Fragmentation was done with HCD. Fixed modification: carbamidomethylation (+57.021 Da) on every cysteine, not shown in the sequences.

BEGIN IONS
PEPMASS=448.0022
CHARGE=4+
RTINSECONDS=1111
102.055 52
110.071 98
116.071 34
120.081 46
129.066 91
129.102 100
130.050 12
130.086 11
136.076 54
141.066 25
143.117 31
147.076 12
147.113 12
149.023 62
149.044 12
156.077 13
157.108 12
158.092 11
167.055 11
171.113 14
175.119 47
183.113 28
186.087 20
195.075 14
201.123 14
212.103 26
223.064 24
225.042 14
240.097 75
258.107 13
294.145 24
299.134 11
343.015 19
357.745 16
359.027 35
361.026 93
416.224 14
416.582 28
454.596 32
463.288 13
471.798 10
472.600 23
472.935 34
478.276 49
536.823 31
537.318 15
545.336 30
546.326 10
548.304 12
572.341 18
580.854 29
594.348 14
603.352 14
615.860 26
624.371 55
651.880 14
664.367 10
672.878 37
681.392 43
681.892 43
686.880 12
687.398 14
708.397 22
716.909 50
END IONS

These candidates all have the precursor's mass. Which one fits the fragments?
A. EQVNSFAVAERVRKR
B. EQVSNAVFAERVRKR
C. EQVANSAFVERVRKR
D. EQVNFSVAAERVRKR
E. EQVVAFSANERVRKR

C: EQVANSAFVERVRKR.

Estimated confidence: near certain, 99%
Annotation:
175.119: y1
357.745: y5^2
471.798: y7^2
545.336: y8^2
580.854: y9^2
624.371: y10^2
416.582: y10^3
681.392: y11^2
454.596: y11^3
716.909: y12^2
478.276: y12^3
258.107: b2
157.108: y1-18
158.092: y1-17
463.288: y7-17^2
536.823: y8-17^2
572.341: y9-17^2
615.860: y10-17^2
672.878: y11-17^2
708.397: y12-17^2
240.097: b2-18
102.055: a1
120.081: F immonium
681.892: y11^2+i